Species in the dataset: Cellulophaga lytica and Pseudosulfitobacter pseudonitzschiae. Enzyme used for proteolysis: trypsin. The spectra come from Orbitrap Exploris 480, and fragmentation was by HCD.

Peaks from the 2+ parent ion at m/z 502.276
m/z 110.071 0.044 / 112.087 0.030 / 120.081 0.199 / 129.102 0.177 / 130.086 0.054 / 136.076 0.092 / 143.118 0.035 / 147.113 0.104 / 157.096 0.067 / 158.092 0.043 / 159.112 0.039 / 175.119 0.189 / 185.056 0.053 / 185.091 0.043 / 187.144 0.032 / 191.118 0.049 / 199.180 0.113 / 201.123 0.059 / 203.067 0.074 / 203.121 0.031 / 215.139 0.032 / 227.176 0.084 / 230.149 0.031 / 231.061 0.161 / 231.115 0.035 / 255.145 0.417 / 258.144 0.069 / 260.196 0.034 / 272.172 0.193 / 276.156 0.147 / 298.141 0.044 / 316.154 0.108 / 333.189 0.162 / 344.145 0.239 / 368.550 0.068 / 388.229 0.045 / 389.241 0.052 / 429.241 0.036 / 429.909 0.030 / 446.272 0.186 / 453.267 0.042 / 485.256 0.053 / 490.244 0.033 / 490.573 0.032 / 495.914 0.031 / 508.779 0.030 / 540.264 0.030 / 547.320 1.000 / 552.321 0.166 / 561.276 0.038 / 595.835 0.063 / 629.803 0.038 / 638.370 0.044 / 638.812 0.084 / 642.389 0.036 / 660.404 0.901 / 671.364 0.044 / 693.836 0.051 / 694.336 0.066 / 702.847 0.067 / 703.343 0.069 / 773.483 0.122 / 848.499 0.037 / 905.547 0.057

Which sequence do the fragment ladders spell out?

Precursor m/z = 502.276, charge = 2+, neutral mass = 1002.537 Da.

Take water plus a proton (19.018) as the start and read the y series from the C-terminus:
y1 175.119: +156.101 = R
y3 333.189: +158.070 = a gap consistent with A + S, or G + T
y4 446.272: +113.083 = L/I
y5 547.320: +101.048 = T
y6 660.404: +113.084 = L/I
y7 773.483: +113.079 = L/I
MH+ exceeds the last y ion by 230.06, corresponding to a mass that would fit D + D

b ladder, read from the N-terminal end, beginning with a proton (1.007):
b2 231.061: +230.054 = a mass that would fit D + D
b3 344.145: +113.084 = L/I
b 671.364: +327.219 = a gap, left open
What is left from the last b ion to MH+ less water: 314.17 = a gap consistent with K + W

Reading, N- to C-terminus: [230.054]LLTL[158.070]R (unresolved stretches are given as masses). L = Leu or Ile.

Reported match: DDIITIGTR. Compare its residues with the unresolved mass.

The gap of 230.054 is DD, calculated 230.054.
The gap of 158.070 is GT, calculated 158.069.
Total: 1002.535 Da calculated, 1002.537 Da from the precursor.

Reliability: 99%
Assigned peaks:
  175.119 y1
  333.189 y3
  446.272 y4
  547.320 y5
  660.404 y6
  773.483 y7
  231.061 b2
  344.145 b3
  671.364 b6
  158.092 y1-17
  642.389 y6-18
  540.264 b5-18
  203.067 a2
  316.154 a3
  187.144 int(IT-28)
  199.180 int(II-28)
  215.139 int(IT)
  227.176 int(II)
  112.087 immonium R-17